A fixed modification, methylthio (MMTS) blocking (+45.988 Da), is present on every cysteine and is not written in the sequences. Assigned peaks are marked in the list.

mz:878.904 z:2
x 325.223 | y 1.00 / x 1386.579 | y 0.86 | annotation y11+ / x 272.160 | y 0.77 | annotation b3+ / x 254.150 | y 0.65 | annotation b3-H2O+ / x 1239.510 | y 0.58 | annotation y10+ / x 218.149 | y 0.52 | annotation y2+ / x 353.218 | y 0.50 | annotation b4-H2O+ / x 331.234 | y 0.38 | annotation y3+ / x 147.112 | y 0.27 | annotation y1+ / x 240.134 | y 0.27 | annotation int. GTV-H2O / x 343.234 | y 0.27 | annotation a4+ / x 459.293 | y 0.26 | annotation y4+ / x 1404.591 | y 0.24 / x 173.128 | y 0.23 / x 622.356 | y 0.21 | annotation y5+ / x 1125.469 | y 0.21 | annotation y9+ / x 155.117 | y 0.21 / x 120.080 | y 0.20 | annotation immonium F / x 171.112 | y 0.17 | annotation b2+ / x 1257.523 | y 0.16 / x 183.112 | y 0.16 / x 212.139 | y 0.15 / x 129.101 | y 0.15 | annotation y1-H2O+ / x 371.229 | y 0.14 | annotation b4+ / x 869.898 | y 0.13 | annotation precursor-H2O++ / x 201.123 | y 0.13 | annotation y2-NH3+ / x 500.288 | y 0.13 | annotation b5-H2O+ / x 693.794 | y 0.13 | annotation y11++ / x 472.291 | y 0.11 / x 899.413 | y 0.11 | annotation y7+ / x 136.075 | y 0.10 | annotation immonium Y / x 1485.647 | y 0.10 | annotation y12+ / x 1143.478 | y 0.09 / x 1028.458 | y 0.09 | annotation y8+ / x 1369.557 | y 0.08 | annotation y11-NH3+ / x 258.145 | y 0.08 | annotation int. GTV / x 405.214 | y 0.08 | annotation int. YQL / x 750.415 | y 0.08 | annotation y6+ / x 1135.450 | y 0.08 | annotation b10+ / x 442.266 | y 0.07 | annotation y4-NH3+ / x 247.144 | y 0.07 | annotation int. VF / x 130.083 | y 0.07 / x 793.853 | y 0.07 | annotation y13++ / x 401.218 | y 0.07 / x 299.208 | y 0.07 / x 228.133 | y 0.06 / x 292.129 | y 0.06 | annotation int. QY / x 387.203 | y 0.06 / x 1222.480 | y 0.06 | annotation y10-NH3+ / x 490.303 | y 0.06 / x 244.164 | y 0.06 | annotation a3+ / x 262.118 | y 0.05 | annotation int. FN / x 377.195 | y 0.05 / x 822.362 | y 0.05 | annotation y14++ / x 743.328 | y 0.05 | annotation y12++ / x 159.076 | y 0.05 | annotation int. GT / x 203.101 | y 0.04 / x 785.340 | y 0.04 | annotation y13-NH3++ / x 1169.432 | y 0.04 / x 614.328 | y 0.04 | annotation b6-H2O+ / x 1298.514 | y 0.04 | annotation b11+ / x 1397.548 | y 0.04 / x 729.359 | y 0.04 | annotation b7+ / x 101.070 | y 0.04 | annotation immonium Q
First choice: LGTVFND[-18.0106]ECQYQLAK
ID confidence: 80%
Neutral mass: 1755.793 Da

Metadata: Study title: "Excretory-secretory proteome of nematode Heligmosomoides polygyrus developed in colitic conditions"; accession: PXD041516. This sample is of Heligmosomoides polygyrus bakeri origin. Digestion protease: trypsin. The data come from LTQ Orbitrap Elite.